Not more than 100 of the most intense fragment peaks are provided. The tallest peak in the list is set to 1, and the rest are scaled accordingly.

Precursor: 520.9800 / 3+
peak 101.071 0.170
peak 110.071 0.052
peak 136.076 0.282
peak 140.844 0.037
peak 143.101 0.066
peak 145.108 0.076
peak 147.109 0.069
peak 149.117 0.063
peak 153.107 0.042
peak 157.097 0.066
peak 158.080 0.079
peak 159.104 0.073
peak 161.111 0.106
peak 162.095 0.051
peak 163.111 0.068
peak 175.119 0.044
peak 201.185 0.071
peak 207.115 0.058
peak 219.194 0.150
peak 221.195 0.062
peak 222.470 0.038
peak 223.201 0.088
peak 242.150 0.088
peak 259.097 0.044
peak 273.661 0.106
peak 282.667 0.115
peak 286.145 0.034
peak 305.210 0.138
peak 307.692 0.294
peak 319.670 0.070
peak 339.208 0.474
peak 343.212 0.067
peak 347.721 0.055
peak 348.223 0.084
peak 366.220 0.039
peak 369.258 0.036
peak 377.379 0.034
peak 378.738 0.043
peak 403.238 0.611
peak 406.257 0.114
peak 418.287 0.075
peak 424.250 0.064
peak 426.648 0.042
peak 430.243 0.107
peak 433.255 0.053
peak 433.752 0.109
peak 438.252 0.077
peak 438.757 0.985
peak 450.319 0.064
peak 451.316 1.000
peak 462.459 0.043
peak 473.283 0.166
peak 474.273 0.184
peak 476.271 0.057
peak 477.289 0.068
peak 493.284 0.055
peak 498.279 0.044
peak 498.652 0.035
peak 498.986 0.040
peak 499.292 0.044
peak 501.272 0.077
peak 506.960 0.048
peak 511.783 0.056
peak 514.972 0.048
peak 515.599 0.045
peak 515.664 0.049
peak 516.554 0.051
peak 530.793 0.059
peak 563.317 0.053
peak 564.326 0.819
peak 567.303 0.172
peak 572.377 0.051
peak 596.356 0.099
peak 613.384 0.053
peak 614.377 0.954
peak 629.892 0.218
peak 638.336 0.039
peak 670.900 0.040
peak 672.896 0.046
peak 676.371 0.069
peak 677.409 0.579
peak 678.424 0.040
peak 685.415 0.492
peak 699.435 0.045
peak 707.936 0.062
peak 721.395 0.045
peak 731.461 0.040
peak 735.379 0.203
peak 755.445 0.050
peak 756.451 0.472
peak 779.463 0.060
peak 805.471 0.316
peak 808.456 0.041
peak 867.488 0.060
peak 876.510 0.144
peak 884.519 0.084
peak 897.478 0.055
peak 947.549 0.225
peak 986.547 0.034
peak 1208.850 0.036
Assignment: (+304.21)-TSALQAAYK(+304.21) (confidence 99%)
Modified residues: an iTRAQ 8-plex tag on the N-terminus and an iTRAQ 8-plex tag on K9
Chemical formula: C56[13C]14H117N17[15N]2O20
Calculated monoisotopic mass: 1559.9133 Da
Precursor error: +3.1 ppm
Bonds covered: 8 of 8
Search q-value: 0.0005
From protein: amidophosphoribosyltransferase (PHATRDRAFT_50631, B7GER7)
Organism: Phaeodactylum tricornutum
Order taken from the database: none
Peak labels: 101.071 Q immonium; 136.076 Y immonium; 242.150 internal LQ; 305.210 cleaved tag; 307.692 y2^2; 343.212 y3^2; 406.257 b1; 451.316 y1; 493.284 b2; 499.292 y6^2; 514.972 parent-H2O^3; 564.326 b3; 614.377 y2; 677.409 b4; 685.415 y3; 756.451 y4; 805.471 b5; 867.488 y5-NH3; 876.510 b6; 884.519 y5; 947.549 b7

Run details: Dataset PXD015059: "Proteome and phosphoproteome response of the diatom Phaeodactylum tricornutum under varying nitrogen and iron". The sample derives from Phaeodactylum tricornutum. Experimental condition: material: cells. Protease: trypsin. Analysis was carried out on LTQ Orbitrap Velos.